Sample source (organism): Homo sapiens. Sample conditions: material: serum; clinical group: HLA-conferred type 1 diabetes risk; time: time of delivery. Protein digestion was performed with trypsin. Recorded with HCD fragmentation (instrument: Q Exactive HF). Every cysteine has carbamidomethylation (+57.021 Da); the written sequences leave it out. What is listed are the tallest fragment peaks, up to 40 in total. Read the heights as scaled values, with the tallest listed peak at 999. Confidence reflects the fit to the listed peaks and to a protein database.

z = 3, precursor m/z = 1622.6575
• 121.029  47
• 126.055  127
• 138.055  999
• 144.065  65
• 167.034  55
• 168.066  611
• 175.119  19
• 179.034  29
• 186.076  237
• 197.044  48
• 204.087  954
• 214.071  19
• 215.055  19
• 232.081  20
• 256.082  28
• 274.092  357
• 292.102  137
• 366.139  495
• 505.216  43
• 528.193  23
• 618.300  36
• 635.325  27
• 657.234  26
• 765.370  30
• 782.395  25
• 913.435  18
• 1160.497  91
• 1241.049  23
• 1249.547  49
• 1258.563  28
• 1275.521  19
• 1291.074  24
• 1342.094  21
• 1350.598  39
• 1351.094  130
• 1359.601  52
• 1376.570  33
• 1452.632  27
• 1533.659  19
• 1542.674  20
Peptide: not identified